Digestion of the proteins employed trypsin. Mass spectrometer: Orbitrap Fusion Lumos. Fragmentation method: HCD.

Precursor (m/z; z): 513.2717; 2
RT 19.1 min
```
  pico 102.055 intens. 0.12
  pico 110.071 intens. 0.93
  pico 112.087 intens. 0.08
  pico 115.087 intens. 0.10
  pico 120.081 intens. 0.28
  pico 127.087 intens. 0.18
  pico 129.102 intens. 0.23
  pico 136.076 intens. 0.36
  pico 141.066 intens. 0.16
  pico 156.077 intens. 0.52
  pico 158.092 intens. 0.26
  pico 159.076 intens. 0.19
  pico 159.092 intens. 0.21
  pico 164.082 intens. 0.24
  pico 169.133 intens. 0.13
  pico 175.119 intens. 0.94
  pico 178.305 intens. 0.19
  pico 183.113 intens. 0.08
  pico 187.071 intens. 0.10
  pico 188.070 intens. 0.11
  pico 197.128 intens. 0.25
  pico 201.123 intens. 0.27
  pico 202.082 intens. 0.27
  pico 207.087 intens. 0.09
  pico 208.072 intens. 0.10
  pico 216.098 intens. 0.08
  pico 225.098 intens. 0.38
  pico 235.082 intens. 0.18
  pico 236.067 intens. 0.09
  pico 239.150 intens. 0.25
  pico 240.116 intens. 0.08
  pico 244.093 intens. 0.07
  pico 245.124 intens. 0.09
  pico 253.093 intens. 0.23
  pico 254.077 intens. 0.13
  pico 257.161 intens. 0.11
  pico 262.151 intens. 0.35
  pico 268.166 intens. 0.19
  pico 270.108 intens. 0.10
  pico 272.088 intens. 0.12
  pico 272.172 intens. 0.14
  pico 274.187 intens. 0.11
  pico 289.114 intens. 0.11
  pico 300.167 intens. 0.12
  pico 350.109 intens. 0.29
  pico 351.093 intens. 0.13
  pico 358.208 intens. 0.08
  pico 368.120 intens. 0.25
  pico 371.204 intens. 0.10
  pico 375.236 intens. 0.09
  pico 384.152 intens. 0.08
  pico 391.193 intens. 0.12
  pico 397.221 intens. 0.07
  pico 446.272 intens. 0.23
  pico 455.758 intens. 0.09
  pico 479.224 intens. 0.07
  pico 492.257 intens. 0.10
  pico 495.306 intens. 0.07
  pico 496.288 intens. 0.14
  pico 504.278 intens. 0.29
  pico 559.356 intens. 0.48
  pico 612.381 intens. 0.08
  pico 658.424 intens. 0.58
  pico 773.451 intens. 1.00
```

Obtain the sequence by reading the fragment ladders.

The neutral mass of the precursor (m/z 513.2717, 2+) is 1024.529 Da.

y series, C-terminal residue first, counted from water plus a proton (19.018):
y1 175.119: +156.101 = R
y2 274.187: +99.068 = V
y3 375.236: +101.049 = T
y4 446.272: +71.036 = A
y5 559.356: +113.084 = L/I
y6 658.424: +99.068 = V
y7 773.451: +115.027 = D
MH+ - last y ion: 252.09 = a gap that fits D + H (order open)

From a start of one proton (1.007), the b ions read from the N-terminal end:
b2 253.093: +252.086 = a gap that fits D + H (order open)
b3 368.120: +115.027 = D

Together the steps give [gap 252.086]DVLATVR, with each open stretch written as its mass. Read L as L or I.

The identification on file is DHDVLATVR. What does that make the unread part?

DH weighs 252.086, for the gap of 252.086.
The peptide's calculated mass is 1024.530 Da.

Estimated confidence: 0.99
Explained peaks: imm H 110.07, imm R-NH3 112.09, y1-NH3 158.09, y1 175.12, internal-TV-H2O 183.11, internal-TV 201.12, a2 225.10, b2-H2O 235.08, b2 253.09, y2-NH3 257.16, y2 274.19, b3-H2O 350.11, y3-NH3 358.21, b3 368.12, y3 375.24, y4 446.27, y8++ 455.76, y5 559.36, y6 658.42, y7 773.45